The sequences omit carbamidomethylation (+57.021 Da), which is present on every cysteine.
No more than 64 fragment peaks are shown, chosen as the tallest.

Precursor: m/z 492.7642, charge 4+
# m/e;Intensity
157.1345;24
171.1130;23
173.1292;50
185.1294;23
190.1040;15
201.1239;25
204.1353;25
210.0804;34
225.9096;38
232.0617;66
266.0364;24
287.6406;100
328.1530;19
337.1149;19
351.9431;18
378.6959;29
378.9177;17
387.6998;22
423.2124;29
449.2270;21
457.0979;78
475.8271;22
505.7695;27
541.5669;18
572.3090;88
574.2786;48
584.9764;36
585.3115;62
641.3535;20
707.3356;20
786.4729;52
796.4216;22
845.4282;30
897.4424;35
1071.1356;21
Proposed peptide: HAHLDLSALLTSHPAAEGK
Confidence: 0.90
Intensity explained: 51% | Order not shown by the fragments: H1-D5, T11-H13, P14-E17, G18-K19
Fragment matches: int(AL-CO) (157.1345), int(LS-CO) (173.1292), int(AL) (185.1294), int(LS) (201.1239), y2 (204.1353), b5++ (287.6406), b3-H2O (328.1530), b7-H2O++ (378.6959), b7++ (387.6998), b8++ (423.2124), y9++ (449.2270), y10++ (505.7695), y6 (572.3090), b5 (574.2786), y13++ (641.3535), b8 (845.4282), y9 (897.4424)

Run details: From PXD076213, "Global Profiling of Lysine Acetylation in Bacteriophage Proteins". SDS lysis with sonication, acetone precipitation, solubilisation in urea, RapiGest or deoxycholate, reduction and alkylation, trypsin digestion, C18 desalting, PTMScan acetyl-lysine immunoaffinity enrichment, LC-MS/MS on a Q Exactive HF. Cleaved with trypsin. For these measurements the instrument was Q Exactive HF and fragmentation was done by HCD.